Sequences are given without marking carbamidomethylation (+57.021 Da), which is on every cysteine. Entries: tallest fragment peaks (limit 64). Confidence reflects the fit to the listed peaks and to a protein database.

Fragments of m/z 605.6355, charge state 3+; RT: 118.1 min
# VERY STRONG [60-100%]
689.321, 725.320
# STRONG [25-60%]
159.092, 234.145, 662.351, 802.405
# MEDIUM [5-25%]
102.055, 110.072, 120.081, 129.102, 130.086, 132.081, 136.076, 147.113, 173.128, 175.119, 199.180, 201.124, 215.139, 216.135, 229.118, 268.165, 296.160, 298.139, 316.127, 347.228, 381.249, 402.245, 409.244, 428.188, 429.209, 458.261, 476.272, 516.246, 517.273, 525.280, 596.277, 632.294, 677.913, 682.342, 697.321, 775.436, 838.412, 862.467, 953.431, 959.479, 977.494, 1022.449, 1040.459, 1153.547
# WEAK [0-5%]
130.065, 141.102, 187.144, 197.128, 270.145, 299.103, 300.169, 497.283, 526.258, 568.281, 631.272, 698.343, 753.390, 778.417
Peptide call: (+27.99)-GDARPAEIDSLWEISK, 75%
Neutral mass: 1813.885 Da
Identified fragments:
  102.055 Imm-E
  129.102 y1-H2O
  130.086 y1-NH3
  147.113 y1
  159.092 Imm-W
  173.128 internal SL-CO
  201.124 internal SL
  216.135 y2-H2O
  229.118 internal ID
  234.145 y2
  298.139 internal PAE
  300.169 internal LW
  316.127 internal WE
  347.228 y3
  428.188 b4
  429.209 internal LWE
  458.261 y4-H2O
  476.272 y4
  516.246 internal SLWE
  568.281 a6
  596.277 b6
  662.351 y5
  697.321 a7
  725.320 b7
  775.436 y6
  838.412 b8
  862.467 y7
  953.431 b9
  959.479 y8-H2O
  977.494 y8
  1022.449 b10-H2O
  1040.459 b10
  1153.547 b11

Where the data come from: Sample origin: Mus musculus. Sample details: genotype: wild type; material: heart; extract: integral membrane fraction (carbonate-extracted); time: adult. The digesting enzyme was trypsin.